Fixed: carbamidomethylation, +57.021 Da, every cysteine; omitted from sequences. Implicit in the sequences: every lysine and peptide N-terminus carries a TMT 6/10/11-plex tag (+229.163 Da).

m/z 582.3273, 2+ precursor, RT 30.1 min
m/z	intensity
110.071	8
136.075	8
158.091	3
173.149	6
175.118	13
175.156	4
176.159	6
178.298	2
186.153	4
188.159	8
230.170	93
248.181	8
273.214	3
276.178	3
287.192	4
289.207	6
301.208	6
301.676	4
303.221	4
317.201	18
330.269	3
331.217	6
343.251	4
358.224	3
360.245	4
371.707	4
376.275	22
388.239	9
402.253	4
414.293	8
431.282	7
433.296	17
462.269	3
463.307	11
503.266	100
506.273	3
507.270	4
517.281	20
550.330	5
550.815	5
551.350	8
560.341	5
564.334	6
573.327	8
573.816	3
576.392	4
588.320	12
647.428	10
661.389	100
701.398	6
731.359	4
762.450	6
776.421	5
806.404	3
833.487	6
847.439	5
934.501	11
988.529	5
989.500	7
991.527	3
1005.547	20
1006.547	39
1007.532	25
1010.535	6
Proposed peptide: SADPMGK 99%
Formula: C44[13C]8H88N10[15N]2O15S | Theoretical neutral mass: 1162.6422 Da | Precursor error: -1.8 ppm | Backbone bonds with an ion: 6 of 6 | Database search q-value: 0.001 | Organism: Mus musculus | Order not shown by the fragments: none
Labelled peaks: 376.275 is y1 +K; 433.296 is y2 +G; 564.334 is y3 +M; 661.389 is y4 +P; 776.421 is y5 +D; 317.201 is b1 +S; 388.239 is b2 +A; 503.266 is b3 +D; 731.359 is b5 +PM; 289.207 is a1; 360.245 is a2; 573.327 is precursor-H2O++; 573.816 is precursor-NH3++; 230.170 is tag ion

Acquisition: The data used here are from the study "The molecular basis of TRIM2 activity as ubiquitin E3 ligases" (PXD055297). The study's record names Homo sapiens and Mus musculus. Sample details: method: TMT isobaric labelling, high pH reversed-phase fractionation, nanoLC-MS/MS DDA; fraction: fraction 10. Enzyme: trypsin. Fragmentation used: HCD.